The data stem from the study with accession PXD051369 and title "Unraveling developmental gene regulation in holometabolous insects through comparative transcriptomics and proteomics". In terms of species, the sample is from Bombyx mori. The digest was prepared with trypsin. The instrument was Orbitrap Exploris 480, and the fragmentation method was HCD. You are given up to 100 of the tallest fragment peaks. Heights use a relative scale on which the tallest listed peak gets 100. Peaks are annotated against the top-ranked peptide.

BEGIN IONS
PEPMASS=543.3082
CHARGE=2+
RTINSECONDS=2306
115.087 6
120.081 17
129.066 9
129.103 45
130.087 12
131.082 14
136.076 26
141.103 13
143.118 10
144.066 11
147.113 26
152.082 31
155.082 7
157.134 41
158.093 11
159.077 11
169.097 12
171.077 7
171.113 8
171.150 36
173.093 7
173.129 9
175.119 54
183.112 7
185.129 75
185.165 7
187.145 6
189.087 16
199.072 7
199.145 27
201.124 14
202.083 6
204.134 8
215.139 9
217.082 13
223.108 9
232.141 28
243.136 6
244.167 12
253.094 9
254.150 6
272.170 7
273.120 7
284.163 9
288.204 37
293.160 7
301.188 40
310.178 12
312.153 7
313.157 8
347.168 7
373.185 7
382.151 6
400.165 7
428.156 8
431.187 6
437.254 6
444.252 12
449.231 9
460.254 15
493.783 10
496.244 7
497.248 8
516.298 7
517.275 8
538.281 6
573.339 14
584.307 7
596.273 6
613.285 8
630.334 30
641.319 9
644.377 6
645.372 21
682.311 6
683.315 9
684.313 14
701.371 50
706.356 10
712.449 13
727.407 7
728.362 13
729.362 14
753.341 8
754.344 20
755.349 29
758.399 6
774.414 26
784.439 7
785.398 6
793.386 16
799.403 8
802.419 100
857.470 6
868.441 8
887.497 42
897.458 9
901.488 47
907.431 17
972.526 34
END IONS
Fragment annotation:
- y1, 175.12
- y5, 630.33
- y6, 701.37
- y7, 802.42
- y8, 901.49
- y9, 972.53
- b2, 185.13
- y1-NH3, 158.09
- y7-NH3, 785.40
- a2, 157.13
Sequences that fit:
  IAVTANQNVR | 0.99
PTMs: none | Chemical formula: C45H80N16O15 | Monoisotopic mass: 1084.5989 Da | Mass error: +2.7 ppm | Backbone bonds with an ion: 6 of 9 | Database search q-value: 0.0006